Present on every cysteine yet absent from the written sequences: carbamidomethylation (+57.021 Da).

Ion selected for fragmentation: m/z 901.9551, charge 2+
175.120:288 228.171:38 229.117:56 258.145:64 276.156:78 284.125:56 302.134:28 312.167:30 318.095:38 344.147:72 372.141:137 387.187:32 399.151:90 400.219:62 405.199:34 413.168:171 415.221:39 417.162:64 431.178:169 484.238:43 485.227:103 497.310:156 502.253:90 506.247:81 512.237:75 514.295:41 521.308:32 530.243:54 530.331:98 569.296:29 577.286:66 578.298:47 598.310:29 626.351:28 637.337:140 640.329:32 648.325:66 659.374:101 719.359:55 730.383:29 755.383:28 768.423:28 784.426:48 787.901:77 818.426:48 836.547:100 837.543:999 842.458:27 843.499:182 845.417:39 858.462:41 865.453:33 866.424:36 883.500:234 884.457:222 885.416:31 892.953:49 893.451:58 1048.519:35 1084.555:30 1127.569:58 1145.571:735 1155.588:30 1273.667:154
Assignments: {"228.171": "int. VK", "229.117": "b2+", "258.145": "y2-H2O+", "276.156": "y2+", "284.125": "int. DSV-H2O", "302.134": "int. DSV", "318.095": "int. DDS", "344.147": "b3+", "387.187": "y3-H2O+", "405.199": "y3+", "413.168": "b4-H2O+", "417.162": "int. DDSV", "431.178": "b4+", "484.238": "b9-H2O++", "502.253": "a5+", "506.247": "y4+", "512.237": "b5-H2O+", "530.243": "b5+", "569.296": "b11-H2O++", "577.286": "y5+", "578.298": "b11++", "637.337": "y12++", "640.329": "b6-H2O+", "648.325": "y6+", "719.359": "y7+", "730.383": "y14++", "787.901": "y15++", "818.426": "y8+", "845.417": "y16++", "892.953": "precursor-H2O++", "893.451": "precursor-NH3++", "1048.519": "y10+", "1084.555": "b10+", "1127.569": "y11-H2O+", "1145.571": "y11+", "1155.588": "b11+", "1273.667": "y12+"}
Leading candidate: IDDSVKPTEVAAATEEK
Confidence: secure
Modified residues: none
Chemical formula: C76H127N19O31
Mass error: +0.6 ppm
Bond coverage: 14 of 16
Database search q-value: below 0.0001
Protein's organism: Bombyx mori
Neutral mass: 1801.896 Da
Residues whose order the peaks leave open: T8-E9, E16-K17

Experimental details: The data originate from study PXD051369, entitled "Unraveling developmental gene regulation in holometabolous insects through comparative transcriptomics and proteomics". This sample is of Bombyx mori origin. The sample: material: whole animal; time: pupa, day 3 post-pupation; stage: pupa. Proteolysis: trypsin. Tandem mass spectra were obtained on Orbitrap Exploris 480 by means of HCD fragmentation.